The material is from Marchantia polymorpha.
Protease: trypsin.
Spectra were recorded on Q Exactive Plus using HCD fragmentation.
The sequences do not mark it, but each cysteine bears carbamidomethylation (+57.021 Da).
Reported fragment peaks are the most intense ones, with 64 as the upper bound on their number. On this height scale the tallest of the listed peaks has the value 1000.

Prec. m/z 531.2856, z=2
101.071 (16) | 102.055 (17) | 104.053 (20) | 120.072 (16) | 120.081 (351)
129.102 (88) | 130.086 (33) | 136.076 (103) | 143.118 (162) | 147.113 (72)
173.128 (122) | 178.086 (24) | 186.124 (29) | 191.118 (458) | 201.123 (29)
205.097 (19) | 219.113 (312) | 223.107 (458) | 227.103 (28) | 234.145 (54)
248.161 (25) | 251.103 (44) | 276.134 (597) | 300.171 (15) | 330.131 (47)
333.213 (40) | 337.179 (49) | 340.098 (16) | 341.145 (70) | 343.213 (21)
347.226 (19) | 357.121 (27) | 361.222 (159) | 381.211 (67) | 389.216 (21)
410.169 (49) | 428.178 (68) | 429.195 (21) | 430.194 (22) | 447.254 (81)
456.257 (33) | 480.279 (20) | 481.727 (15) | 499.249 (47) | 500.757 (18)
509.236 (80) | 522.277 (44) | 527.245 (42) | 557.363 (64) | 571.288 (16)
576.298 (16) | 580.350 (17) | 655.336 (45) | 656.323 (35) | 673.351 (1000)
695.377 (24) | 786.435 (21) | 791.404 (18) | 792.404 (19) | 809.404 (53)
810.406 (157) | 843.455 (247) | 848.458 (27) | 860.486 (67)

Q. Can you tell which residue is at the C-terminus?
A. Lysine [K].

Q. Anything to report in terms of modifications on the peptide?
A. Modifications to report: none.

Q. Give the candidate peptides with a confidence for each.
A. {"AFGIPENSVK": "99%"}

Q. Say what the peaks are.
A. {"147.113": "y1", "333.213": "y3", "447.254": "y4", "576.298": "y5", "673.351": "y6", "337.179": "y6(2+)", "786.435": "y7", "843.455": "y8", "219.113": "b2", "276.134": "b3", "389.216": "b4", "129.102": "y1-18", "130.086": "y1-17", "655.336": "y6-18", "656.323": "y6-17", "191.118": "a2", "361.222": "a4", "522.277": "p-18(2+)", "205.097": "FG internal", "227.103": "PE internal", "341.145": "PEN internal", "428.178": "PENS internal", "430.194": "ENSV internal", "527.245": "PENSV internal", "102.055": "immonium E", "120.081": "immonium F"}

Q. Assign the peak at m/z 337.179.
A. The identity of the m/z 337.179 peak is y6(2+): the last 6 residues (PENSVK), charge 2+.